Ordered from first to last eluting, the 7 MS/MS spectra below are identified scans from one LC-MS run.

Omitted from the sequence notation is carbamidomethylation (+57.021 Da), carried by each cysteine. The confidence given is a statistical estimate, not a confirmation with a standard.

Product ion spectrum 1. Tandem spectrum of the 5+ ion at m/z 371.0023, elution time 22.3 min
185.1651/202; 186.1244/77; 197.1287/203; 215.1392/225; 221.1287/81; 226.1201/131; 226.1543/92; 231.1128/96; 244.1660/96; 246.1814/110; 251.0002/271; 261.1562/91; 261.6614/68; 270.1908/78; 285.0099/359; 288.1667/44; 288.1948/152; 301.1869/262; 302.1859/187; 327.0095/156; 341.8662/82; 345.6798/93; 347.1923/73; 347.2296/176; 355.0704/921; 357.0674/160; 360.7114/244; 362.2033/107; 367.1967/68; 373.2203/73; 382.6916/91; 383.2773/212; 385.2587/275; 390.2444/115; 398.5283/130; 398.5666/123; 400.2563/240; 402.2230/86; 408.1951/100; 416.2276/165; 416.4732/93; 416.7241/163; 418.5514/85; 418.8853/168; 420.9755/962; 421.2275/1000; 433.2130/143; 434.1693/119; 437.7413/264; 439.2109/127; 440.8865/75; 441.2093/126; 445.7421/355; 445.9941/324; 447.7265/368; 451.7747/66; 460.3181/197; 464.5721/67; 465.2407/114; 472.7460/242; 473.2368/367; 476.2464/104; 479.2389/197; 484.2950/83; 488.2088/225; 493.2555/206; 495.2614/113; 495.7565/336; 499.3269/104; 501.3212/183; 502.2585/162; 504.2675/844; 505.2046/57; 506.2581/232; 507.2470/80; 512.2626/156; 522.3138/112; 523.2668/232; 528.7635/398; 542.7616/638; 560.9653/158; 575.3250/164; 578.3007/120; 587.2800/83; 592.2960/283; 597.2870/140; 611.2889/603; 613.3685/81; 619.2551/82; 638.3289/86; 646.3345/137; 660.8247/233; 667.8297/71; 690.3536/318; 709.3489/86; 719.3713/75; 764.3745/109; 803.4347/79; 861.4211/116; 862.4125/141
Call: AVSREDSQRPGAHLTVK, fairly confident
Elemental formula: C77H131N27O26 | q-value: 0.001
Peak identities:
b11 2+	592.30
b9-H2O 2+	506.26
y4	460.32
y3	347.23
b12 3+	418.89
b14 3+	502.26
y15 3+	560.97
y12-NH3 2+	646.33
y11 3+	398.57
y2	246.18
y13 2+	719.37
b13 3+	464.57

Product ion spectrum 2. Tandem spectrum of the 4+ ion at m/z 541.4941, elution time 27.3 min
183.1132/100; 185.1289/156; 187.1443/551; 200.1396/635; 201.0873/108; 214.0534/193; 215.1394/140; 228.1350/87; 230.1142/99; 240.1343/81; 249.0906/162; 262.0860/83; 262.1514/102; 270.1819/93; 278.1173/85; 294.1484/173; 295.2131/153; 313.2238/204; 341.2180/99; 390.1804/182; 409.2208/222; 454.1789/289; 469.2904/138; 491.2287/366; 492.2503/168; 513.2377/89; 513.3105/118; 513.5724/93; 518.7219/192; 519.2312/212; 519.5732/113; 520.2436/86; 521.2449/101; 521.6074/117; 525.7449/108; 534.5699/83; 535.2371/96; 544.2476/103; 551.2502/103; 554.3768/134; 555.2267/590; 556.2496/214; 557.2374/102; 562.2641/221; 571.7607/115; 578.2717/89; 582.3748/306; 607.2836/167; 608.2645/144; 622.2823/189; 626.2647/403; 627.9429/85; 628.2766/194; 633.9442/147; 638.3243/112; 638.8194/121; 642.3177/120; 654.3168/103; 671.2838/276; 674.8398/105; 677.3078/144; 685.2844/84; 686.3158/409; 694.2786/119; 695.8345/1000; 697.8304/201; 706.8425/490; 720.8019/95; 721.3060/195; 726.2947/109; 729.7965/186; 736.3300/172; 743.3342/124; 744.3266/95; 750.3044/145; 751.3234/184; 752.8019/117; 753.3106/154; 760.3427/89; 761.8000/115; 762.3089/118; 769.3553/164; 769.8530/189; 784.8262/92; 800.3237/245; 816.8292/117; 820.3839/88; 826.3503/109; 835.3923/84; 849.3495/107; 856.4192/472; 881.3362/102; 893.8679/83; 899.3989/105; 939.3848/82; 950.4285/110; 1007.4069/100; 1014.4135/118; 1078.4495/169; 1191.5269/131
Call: AKLAEQAERYDDM(ox)ATCM(ox)K, confident
Elemental formula: C87H143N25O33S3 | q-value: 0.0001 | Protein match: 14-3-3 protein theta (YWHAQ, P27348)
Peak identities:
b12 2+	695.83
b2	200.14
y4	555.23
y5	626.26
y4-CH4SO	491.23
y3	454.18
y5-CH4SO	562.26
b3	313.22
b13 2+ isotope	769.85
y3-CH4SO	390.18
y2	294.15
b13 2+	769.36
b3-H2O	295.21
y13-H2O 2+	816.83
y12-H2O 2+	752.80
y12 2+	761.80
b11 2+	638.32
b2-NH3	183.11
b13 3+ isotope	513.57
b13 3+	513.24
b13-H2O 2+	760.34
y4 2+	278.12

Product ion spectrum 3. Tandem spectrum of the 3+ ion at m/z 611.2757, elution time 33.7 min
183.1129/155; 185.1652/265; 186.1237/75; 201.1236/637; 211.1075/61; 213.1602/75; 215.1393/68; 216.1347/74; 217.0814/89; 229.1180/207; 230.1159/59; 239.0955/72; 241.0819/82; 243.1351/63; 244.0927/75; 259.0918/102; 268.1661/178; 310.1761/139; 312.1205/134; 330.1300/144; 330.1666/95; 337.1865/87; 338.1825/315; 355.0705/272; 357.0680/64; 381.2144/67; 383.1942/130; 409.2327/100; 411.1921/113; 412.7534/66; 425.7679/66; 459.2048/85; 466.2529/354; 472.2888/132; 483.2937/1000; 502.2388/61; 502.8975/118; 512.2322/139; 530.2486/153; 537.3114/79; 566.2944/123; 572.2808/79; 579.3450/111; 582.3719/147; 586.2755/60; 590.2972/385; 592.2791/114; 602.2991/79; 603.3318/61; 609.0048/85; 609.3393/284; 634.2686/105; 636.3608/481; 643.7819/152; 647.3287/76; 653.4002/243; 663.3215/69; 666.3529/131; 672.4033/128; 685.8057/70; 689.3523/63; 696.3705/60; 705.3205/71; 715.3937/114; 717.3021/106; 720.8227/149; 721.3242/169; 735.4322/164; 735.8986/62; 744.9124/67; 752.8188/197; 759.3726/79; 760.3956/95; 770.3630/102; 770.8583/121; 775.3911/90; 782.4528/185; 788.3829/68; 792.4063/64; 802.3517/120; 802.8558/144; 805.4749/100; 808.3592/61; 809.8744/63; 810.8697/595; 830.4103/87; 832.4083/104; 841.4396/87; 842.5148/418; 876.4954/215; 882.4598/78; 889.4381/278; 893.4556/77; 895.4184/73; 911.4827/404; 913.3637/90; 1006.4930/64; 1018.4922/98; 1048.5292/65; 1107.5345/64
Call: EVVAM(ox)DCEM(ox)VGLGPHR, confident
Elemental formula: C74H122N22O26S3 | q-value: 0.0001 | Protein match: Interferon-stimulated gene 20 kDa protein (ISG20, Q96AZ6)
Peak identities:
a2	201.12
y6	636.36
y4	466.25
b2	229.12
y13 2+	752.82
int. LGP	268.17
y13-CH4SO 2+ isotope	721.32
y7	735.43
y11 2+	643.78
y13-CH4SO 2+	720.82
y14 2+ isotope	802.86
b3-H2O	310.18
y14 2+	802.35
y5	579.35
y12 2+	717.30
y3	409.23
y8	882.46
b4-H2O	381.21
y10-CH4SO	1107.53
b2-H2O	211.11
y10 2+	586.28

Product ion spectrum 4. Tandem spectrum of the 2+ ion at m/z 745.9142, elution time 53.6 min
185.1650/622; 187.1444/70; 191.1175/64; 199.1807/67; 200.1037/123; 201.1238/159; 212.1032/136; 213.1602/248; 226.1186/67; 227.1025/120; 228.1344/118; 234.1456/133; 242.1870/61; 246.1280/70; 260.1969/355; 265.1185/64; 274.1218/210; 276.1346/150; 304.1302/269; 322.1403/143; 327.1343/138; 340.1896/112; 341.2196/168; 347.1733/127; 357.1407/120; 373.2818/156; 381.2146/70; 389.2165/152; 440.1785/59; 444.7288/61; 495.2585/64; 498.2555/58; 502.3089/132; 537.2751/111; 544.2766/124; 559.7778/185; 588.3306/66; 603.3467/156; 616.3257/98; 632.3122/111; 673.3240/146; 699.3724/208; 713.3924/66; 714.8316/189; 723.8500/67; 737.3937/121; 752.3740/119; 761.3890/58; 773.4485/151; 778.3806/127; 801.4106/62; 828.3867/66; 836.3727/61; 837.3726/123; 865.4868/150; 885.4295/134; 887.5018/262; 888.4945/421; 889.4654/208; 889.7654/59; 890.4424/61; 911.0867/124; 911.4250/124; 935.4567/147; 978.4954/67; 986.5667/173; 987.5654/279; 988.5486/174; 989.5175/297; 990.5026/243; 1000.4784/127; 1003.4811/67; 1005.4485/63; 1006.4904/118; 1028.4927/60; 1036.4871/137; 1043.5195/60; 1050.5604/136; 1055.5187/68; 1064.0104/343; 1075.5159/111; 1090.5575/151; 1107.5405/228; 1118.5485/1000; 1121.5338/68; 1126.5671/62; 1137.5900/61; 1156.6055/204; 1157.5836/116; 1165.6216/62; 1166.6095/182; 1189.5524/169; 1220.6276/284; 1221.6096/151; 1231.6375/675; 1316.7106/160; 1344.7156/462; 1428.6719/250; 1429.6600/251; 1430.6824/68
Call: IIRSENFEELLK, fairly confident
Elemental formula: C67H111N17O21 | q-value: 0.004 | Protein match: Cellular retinoic acid-binding protein 2 (CRABP2, P29373)
Peak identities:
b9	1118.55
b10	1231.64
b11	1344.72
y2	260.20
b8	989.52
b9 2+	559.78
y3	373.28
y9-H2O	1090.56
parent-NH3 2+	737.39
b10 2+	616.33
y6-NH3 2+	381.21
a2	199.18
b6	713.39
b8 2+	495.26
y2-H2O	242.19

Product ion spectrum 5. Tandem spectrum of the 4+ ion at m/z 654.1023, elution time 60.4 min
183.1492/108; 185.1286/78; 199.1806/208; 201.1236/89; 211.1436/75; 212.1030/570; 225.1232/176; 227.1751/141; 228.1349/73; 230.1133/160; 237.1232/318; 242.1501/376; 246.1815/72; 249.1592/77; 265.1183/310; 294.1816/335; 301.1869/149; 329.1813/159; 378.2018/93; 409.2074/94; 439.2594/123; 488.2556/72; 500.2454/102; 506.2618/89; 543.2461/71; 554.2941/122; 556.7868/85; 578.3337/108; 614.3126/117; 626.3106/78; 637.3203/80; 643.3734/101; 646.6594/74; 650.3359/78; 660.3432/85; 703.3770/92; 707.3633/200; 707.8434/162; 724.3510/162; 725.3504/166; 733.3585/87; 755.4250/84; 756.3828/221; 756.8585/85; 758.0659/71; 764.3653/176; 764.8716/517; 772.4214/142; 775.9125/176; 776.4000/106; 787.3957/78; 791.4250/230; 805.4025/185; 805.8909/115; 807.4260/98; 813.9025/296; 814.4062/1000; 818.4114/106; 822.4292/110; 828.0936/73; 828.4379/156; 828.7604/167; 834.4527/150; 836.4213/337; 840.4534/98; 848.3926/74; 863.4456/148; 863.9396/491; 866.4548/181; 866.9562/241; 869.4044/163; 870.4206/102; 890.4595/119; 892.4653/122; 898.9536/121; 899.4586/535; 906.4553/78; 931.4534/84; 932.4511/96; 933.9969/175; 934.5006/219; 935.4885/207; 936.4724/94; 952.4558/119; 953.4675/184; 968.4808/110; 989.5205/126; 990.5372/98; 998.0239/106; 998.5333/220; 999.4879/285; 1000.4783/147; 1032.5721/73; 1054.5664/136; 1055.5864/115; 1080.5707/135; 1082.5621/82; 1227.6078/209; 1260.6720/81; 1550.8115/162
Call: IQTYLQSTKPIIDLYEEM(ox)GKVK, confident
Elemental formula: C118H193N27O37S | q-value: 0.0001 | Protein match: UMP-CMP kinase (CMPK1, P30085)
Peak identities:
b2	242.15
y7	836.42
y8	999.49
y20 3+	791.43
y17 2+ isotope	998.53
y16 2+ isotope	934.50
y10	1227.61
b8	935.49
b2-NH3	225.12
y13 2+	775.91
y16 2+	934.00
y13	1550.81
int. LQS	329.18
y7-CH4SO	772.42
y18 2+	1054.57
y17-NH3 2+	989.52
y5	578.33
y7-H2O	818.41
y17 2+	998.02
y8 2+	500.25
y6-CH4SO	643.37
int. TYL	378.20
y18 3+	703.38
b4	506.26
y9 2+	556.79
y2	246.18
b4-H2O	488.26

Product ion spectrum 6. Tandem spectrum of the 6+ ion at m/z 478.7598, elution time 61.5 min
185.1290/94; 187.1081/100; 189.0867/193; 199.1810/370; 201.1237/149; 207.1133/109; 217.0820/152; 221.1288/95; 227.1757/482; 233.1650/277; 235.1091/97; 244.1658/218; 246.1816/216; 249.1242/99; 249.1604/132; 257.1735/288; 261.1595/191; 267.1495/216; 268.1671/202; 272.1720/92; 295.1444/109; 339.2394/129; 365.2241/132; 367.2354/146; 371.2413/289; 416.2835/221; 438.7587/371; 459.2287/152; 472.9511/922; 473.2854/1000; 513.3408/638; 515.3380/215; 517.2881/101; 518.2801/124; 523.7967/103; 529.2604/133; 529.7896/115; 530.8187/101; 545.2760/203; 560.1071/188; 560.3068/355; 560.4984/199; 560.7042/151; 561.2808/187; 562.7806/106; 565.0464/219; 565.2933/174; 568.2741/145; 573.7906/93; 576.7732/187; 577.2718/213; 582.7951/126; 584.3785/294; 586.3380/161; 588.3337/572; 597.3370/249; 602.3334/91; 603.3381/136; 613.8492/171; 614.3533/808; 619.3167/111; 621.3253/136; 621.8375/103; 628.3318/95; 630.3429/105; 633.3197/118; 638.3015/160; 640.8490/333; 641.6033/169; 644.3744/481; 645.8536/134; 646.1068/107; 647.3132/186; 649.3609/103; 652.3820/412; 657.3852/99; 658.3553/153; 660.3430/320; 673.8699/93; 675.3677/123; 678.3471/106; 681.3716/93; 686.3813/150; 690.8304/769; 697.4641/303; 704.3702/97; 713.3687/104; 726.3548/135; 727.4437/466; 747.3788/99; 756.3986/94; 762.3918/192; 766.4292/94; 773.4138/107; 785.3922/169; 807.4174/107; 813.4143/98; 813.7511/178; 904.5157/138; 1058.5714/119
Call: ASEEHLKQHYIDLKDRPFFPGLVK, fairly confident
Elemental formula: C133H203N35O36 | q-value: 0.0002
Peak identities:
y12 3+ isotope	473.29
y12 3+	472.95
y5	513.34
y10 2+	588.33
y11 2+	652.38
y5 2+	257.17
y4	416.28
y2	246.18
y15 3+	603.34
b12 2+	726.35
y9 2+	530.82
y13 2+	766.43

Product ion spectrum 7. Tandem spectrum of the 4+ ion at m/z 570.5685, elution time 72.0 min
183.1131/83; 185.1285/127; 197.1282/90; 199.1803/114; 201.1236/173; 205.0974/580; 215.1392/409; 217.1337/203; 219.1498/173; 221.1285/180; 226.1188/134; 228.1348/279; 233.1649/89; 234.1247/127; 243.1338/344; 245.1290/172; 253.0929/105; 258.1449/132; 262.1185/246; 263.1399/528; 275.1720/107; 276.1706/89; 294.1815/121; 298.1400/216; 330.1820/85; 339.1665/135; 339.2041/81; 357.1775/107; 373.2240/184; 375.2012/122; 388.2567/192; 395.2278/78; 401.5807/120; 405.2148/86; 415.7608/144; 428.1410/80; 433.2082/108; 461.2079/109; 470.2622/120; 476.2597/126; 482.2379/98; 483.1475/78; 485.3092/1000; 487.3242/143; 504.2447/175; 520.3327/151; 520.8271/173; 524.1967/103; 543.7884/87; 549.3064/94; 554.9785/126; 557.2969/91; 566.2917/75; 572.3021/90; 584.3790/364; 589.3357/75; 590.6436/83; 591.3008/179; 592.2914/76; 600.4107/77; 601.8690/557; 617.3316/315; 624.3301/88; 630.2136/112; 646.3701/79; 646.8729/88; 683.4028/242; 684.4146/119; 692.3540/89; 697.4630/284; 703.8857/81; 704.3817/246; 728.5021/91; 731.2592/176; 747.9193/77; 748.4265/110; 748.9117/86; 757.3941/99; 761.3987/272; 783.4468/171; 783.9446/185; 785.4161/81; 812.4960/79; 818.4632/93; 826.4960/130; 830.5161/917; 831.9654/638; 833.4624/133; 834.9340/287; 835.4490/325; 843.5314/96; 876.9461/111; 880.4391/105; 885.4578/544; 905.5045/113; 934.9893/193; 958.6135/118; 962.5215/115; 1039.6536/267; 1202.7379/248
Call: IEINFPAEYPFKPPKITFK, confident
Elemental formula: C113H167N23O27 | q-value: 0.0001 | Protein match: Ubiquitin-conjugating enzyme E2 L3 (UBE2L3, P68036)
Peak identities:
y7	830.52
y14 2+	831.97
y10 2+	601.87
a2	215.14
b2	243.13
b5	617.33
y10	1202.74
y11 2+	683.40
int. PAE	298.14
y13 2+ isotope	783.94
int. PFK	373.22
int. EINF	504.24
y13 2+	783.45
y7 2+	415.76
int. EIN-H2O	339.17
y14 3+	554.98
int. INF	375.20
y2	294.18
y10 3+	401.58
b4	470.26
y8	958.61
y16 2+	962.52
y15 2+	905.50
y12 2+ isotope	748.43
int. EIN	357.18
y2-H2O	276.17
b7	785.42
y7-H2O	812.50
y3	395.23
y12 2+	747.92
a5	589.34

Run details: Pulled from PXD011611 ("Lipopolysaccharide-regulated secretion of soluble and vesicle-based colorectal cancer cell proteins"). Source species: Homo sapiens. Conditioned medium collected after 18 h ± LPS, concentrated, ultracentrifuged into EV pellet and soluble fraction; SDS-PAGE, lanes cut in 3 slices, in-gel trypsin digestion; nanoLC C18 60 min gradient, Q Exactive top-10 HCD DDA. The sample: health: colorectal cancer. Protein digestion was performed with trypsin. Instrument used: Q Exactive. Fragmentation used: HCD.